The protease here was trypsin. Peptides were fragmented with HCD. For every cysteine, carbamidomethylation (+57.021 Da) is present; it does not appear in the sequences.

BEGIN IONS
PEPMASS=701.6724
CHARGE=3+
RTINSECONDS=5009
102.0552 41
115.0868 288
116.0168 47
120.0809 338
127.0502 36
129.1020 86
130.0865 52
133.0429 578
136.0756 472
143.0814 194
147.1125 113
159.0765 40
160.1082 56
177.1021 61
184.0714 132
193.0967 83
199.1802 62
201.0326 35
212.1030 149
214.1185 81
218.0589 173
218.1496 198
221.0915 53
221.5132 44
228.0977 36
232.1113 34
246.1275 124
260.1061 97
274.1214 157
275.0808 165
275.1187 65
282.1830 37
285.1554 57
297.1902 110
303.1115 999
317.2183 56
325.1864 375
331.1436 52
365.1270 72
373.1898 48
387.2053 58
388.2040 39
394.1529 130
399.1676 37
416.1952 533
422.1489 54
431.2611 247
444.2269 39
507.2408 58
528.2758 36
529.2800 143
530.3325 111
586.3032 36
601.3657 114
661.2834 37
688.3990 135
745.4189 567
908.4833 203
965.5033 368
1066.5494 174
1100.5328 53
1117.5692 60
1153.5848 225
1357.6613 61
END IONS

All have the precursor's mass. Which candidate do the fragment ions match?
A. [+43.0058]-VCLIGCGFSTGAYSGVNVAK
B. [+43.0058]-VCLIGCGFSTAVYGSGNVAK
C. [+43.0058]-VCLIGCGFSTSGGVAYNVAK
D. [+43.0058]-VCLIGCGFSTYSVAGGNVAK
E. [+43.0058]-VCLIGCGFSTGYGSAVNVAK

The answer is E, [+43.0058]-VCLIGCGFSTGYGSAVNVAK. Matched ions (b and y): 15 for A, 13 for B, 13 for C, 13 for D and 18 for E.

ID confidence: 99%
Fragment annotation:
  147.1125 y1
  218.1496 y2
  317.2183 y3
  431.2611 y4
  530.3325 y5
  601.3657 y6
  688.3990 y7
  745.4189 y8
  908.4833 y9
  965.5033 y10
  1066.5494 y11
  1153.5848 y12
  1357.6613 y14
  143.0814 b1
  303.1115 b2
  416.1952 b3
  529.2800 b4
  586.3032 b5
  129.1020 y1-H2O
  130.0865 y1-NH3
  115.0868 a1
  275.1187 a2
  388.2040 a3
  159.0765 internal-TG
  193.0967 internal-GY-CO
  214.1185 internal-VN
  218.0589 internal-GC
  221.0915 internal-GY
  246.1275 internal-CL-CO
  274.1214 internal-CL
  275.0808 internal-GCG
  285.1554 internal-AVN
  331.1436 internal-IGC
  365.1270 internal-CGF
  387.2053 internal-CLI
  422.1489 internal-GCGF
  444.2269 internal-CLIG
  120.0809 imm. F
  133.0429 imm. C(cam)
  136.0756 imm. Y